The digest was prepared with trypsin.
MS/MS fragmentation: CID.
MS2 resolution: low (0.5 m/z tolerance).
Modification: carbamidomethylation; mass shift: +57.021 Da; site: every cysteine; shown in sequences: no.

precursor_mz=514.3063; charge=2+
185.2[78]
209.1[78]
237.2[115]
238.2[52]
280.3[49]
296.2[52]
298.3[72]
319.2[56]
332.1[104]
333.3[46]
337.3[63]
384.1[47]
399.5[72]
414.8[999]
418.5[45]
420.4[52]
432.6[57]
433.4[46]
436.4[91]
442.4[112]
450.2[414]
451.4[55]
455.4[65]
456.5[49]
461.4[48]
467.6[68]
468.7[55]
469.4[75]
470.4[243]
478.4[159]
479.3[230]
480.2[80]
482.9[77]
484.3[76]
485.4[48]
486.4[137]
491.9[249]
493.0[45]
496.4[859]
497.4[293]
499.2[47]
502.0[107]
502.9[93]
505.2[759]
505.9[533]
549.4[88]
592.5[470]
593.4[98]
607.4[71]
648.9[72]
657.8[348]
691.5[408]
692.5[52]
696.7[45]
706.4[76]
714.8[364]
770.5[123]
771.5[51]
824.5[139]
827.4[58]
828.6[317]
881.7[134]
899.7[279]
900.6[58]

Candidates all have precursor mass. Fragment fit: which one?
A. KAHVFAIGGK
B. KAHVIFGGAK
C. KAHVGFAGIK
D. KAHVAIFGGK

KAHVIFGGAK (B). For the b and y ions, the match counts are 12 for A, 14 for B, 11 for C and 12 for D.

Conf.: secure, 99%
Peak identities:
414.8,y8++
505.2,p-H2O++
592.5,y6
450.2,y9++
691.5,y7
828.6,y8
899.7,y9
479.3,y5
881.7,b9
332.1,y4
593.4,y6 isotope
436.4,b4
549.4,b5
480.2,y5 isotope
337.3,b3
900.6,y9 isotope
319.2,b3-H2O
692.5,y7 isotope
461.4,y5-H2O
418.5,b4-H2O
696.7,b6